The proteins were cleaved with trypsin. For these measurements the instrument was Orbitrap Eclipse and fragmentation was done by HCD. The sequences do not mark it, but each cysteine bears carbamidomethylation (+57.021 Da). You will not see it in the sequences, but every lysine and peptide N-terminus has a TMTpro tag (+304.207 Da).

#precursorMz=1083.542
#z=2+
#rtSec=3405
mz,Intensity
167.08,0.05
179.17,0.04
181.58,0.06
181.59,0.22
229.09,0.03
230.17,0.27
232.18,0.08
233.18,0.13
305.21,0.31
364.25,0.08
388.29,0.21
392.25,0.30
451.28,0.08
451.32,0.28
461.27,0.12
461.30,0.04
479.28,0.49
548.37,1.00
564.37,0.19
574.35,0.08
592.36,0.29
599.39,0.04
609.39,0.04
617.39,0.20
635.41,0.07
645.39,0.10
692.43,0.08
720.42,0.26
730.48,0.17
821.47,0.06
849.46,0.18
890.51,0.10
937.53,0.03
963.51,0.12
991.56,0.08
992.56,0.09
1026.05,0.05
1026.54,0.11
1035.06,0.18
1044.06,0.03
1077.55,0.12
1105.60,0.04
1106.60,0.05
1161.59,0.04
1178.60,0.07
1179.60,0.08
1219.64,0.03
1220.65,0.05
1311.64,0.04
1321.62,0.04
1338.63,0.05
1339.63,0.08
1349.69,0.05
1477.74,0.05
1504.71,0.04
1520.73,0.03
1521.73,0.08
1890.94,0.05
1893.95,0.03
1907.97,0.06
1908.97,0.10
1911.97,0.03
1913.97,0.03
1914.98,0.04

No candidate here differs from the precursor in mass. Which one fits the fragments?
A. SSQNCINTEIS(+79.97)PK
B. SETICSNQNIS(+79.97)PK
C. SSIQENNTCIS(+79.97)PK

C, that is, SSIQENNTCIS(+79.97)PK.

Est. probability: 0.99
Matched peaks: 229.09 (int(NN)), 305.21 (tag ion), 364.25 (a1), 392.25 (b1), 451.28 (a2), 451.32 (y1), 461.27 (b2-H2O), 479.28 (b2), 548.37 (y2), 564.37 (a3), 574.35 (b3-H2O), 592.36 (b3), 617.39 (y3-H3PO4), 692.43 (a4), 720.42 (b4), 730.48 (y4-H3PO4), 821.47 (a5), 849.46 (b5), 890.51 (y5-H3PO4), 963.51 (b6), 991.56 (y6-H3PO4), 992.56 (y6-H3PO4 isotope), 1077.55 (b7), 1105.60 (y7-H3PO4), 1106.60 (y7-H3PO4 isotope), 1178.60 (b8), 1179.60 (b8 isotope), 1219.64 (y8-H3PO4), 1338.63 (b9), 1520.73 (b11-H3PO4)